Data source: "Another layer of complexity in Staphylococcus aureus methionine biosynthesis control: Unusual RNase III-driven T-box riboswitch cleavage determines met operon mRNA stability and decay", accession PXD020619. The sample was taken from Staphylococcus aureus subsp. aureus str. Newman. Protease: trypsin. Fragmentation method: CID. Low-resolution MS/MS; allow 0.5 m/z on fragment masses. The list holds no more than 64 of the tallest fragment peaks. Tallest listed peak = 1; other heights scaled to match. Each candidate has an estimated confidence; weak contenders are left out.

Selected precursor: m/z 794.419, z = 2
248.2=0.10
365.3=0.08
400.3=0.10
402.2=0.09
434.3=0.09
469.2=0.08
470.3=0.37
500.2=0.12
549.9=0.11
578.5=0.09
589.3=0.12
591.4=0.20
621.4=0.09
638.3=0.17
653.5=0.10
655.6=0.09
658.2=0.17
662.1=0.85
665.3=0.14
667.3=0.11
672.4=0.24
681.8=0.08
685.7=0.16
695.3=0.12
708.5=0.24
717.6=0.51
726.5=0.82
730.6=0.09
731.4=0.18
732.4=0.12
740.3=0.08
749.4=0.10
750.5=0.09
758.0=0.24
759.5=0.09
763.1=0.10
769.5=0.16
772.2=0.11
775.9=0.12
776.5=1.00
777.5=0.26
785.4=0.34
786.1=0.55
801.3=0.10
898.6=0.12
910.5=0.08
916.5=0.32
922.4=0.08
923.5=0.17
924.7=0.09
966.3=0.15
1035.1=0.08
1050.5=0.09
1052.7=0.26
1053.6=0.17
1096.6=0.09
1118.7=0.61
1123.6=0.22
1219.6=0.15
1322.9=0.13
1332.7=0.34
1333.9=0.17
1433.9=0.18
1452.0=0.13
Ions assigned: b2-H2O at 248.2 | y4 at 470.3 | y12++ at 662.1 | b6 at 665.3 | y6 at 672.4 | b13++ or y13-H2O++ at 717.6 | y13++ at 726.5 | p-H2O++ at 785.4 | b8-H2O at 898.6 | b8 at 916.5 | y8 at 923.5 | y8 isotope at 924.7 | y9 at 1052.7 | y9 isotope at 1053.6 | b10 at 1118.7 | y10 at 1123.6 | b11 at 1219.6 | y12 at 1322.9 | b12 at 1332.7
Top candidate: K[+8.0142]EAQAEK[+8.0142]DSDTLTK[+8.0142] (0.99)
Mods: a heavy SILAC label on K1, a heavy SILAC label on K7 and a heavy SILAC label on K14
Elemental formula: C46[13C]18H110N12[15N]6O27
Calculated mass: 1586.8214 Da
Bonds covered: 9 of 13
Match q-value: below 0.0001
Protein: Uncharacterized protein (NWMN_1631, A0A0H3KH29)
Residues: 290-303
Organism: Staphylococcus aureus
Neutral mass: 1586.823 Da
Stretches of unproven order: A3-Q4, K7-D8, S9-D10, T13-K14